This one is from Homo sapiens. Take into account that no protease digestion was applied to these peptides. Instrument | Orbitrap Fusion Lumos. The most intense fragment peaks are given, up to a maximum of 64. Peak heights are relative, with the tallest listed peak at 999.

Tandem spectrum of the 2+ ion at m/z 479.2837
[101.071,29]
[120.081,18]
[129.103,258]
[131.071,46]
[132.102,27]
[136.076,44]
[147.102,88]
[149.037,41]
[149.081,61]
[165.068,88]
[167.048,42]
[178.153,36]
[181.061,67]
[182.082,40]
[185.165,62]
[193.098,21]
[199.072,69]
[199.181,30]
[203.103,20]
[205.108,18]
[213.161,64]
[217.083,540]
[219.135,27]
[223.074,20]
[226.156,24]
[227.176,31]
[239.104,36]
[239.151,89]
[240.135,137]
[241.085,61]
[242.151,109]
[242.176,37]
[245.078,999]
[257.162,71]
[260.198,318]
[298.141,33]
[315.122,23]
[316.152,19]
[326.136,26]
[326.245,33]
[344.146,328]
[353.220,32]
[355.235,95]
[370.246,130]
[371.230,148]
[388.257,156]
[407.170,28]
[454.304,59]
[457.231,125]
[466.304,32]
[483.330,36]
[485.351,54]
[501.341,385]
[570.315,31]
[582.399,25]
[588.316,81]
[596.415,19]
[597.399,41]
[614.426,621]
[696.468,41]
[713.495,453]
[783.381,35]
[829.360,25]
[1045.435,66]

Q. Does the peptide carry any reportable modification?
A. No.

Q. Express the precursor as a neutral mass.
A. 956.553 Da [(m/z − 1.00728) × 2].

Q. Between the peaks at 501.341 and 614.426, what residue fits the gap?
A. The match is leucine or isoleucine (L/I): gap 113.085, residue mass 113.084.

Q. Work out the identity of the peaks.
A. [(101.071, "imm Q"), (132.102, "y(1)"), (185.165, "int(VL-28)"), (199.181, "int(LL-28)"), (213.161, "int(VL)"), (217.083, "a(2)"), (227.176, "int(LL)"), (242.151, "int(LQ)"), (245.078, "b(2)"), (257.162, "int(QK)"), (260.198, "y(2)"), (316.152, "a(3)"), (326.136, "b(3)-18"), (326.245, "int(VLL)"), (344.146, "b(3)"), (355.235, "int(LLQ)"), (370.246, "y(3)-18"), (371.230, "y(3)-17"), (388.257, "y(3)"), (454.304, "int(VLLQ)"), (457.231, "b(4)"), (483.330, "y(4)-18"), (501.341, "y(4)"), (570.315, "b(5)"), (597.399, "y(5)-17"), (614.426, "y(5)"), (696.468, "y(6)-17"), (713.495, "y(6)")]

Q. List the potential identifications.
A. DEVLLQKL
Posterior probability: 0.99

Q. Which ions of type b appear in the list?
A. b2, b3, b4 and b5.

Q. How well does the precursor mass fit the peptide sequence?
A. The calculated m/z equals 479.2844; accordingly, the error equals -1.5 ppm.

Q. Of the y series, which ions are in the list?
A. y1, y2, y3, y4, y5 and y6.

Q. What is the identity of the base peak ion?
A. Peak m/z 245.078 -> b(2): the first 2 residues (DE), charge 1+.